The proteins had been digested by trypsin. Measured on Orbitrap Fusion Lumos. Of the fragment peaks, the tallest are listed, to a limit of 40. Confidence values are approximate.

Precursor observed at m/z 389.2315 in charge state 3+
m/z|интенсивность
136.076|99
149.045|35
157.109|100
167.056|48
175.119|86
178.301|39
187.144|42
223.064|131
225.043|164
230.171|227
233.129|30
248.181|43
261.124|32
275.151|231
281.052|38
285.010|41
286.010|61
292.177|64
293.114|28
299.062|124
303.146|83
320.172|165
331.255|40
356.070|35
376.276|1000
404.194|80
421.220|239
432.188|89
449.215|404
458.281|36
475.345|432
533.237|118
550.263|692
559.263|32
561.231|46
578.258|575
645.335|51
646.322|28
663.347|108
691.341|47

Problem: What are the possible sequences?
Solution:
1) RYEEIVK[TMT6plex] [0.99]

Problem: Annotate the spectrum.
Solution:
376.276	y1
475.345	y2
320.172	b2
449.215	b3
578.258	b4
691.341	b5
303.146	b2-NH3
432.188	b3-NH3
561.231	b4-NH3
292.177	a2
421.220	a3
550.263	a4
663.347	a5
293.114	internal YE
136.076	Y immonium
230.171	whole tag

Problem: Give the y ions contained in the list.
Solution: y1 and y2.

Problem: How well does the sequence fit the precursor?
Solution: Theory gives m/z 389.2308; the error is then +1.8 ppm.

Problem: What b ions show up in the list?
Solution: b2, b3, b4 and b5.

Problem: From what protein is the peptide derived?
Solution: Elongation factor 1-alpha 1 (Eef1a1, P10126), residues 166 to 172.